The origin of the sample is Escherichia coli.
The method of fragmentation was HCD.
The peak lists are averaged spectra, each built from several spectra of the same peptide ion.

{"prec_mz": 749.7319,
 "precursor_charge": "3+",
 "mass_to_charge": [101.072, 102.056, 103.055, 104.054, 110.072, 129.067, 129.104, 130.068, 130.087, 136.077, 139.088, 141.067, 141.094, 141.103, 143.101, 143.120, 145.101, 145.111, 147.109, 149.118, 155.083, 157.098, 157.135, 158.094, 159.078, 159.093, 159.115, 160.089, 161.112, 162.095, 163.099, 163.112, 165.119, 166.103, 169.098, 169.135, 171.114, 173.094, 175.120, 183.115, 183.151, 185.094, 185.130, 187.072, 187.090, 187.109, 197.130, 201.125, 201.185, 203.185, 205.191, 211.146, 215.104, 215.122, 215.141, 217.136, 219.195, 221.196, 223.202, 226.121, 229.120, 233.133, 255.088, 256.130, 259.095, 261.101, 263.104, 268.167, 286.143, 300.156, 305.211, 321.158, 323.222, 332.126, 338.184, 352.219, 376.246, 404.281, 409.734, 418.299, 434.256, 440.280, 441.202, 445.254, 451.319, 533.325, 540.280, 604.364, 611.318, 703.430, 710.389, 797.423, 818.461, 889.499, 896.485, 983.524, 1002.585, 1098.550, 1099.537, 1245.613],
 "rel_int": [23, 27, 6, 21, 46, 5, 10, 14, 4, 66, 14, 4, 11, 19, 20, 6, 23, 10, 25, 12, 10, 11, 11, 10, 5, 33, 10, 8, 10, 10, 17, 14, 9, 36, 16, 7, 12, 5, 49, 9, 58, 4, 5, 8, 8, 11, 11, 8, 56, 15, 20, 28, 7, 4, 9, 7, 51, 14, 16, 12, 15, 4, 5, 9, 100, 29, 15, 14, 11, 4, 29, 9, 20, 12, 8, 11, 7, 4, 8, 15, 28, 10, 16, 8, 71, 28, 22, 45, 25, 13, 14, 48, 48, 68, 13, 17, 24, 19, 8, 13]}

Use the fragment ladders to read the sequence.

Converting the precursor at m/z 749.7319 (3+) to neutral mass gives 2246.174 Da.

y series | from C-terminus | start H2O + H+ (19.018):
y1 175.120: +156.102 = R
y2 338.184: +163.064 = Y
y4 540.280: +202.096 = possibly A + M, or C + V, or T + T
y5 611.318: +71.038 = A
y6 710.389: +99.071 = V
y7 797.423: +87.034 = S
y8 896.485: +99.062 = V
y9 983.524: +87.039 = S
y10 1098.550: +115.026 = D
y11 1245.613: +147.063 = F
From the last y ion to the intact peptide (MH+): 1001.57 = a gap that this step does not resolve

We read the b series from the N-terminus, starting from a proton (1.007):
b1 434.256: +433.249 = E with the terminal +304.21
b2 533.325: +99.069 = V
b3 604.364: +71.039 = A
b4 703.430: +99.066 = V
b5 818.461: +115.031 = D
b6 889.499: +71.038 = A
b7 1002.585: +113.086 = L/I

From these steps alone: (itraq8)-EVAVDALFDSVSVA<202.096>YR. Leu and Ile weigh the same, so both are written L.

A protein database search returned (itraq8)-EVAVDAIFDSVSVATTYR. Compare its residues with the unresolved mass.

TT weighs 202.095, for the gap of 202.096.
The peptide's calculated mass is 2246.174 Da.

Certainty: firm, 99%
Peaks accounted for: 102.056: immonium E; 136.077: immonium Y; 158.094: y1-NH3; 175.120: y1; 286.143: internal AVD; 300.156: internal DAI; 305.211: whole tag; 321.158: y2-NH3; 338.184: y2; 434.256: b1; 533.325: b2; 540.280: y4; 604.364: b3; 611.318: y5; 703.430: b4; 710.389: y6; 797.423: y7; 818.461: b5; 889.499: b6; 896.485: y8; 983.524: y9; 1002.585: b7; 1098.550: y10; 1099.537: y10 isotope; 1245.613: y11